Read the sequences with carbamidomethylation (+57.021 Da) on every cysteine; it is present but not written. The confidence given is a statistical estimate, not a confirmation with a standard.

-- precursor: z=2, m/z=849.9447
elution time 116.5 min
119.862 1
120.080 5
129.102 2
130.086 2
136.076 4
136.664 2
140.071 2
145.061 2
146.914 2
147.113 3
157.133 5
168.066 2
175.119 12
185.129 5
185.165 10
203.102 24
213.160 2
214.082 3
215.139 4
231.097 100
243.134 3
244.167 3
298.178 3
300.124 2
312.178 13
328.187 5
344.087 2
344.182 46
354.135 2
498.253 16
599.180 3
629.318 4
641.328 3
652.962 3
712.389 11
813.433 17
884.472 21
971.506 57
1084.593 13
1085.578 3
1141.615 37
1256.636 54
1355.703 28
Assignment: TEIVDGLSATTLWHR (0.99)
Mods: none | Calculated monoisotopic mass: 1697.8737 Da | Matched intensity: 87% | Backbone bonds with an ion: 12 of 14 | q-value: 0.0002 | Order not fixed by the main ion series: T1-E2, T11-L12
Peak annotations: b2 (231.097) | y8 (971.506) | y11 (1256.636) | b3 (344.182) | y10 (1141.615) | y12 (1355.703) | a2 (203.102) | y7 (884.472) | y6 (813.433) | y3 (498.253) | y9 (1084.593) | y2 (312.178) | y1 (175.119) | y5 (712.389) | int. IV-CO (185.165) | int. IVD (328.187) | int. TL (215.139) | int. EI (243.134) | int. IV (213.160)

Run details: Sample details: organism: Helicobacter pylori. Digestion protease: trypsin.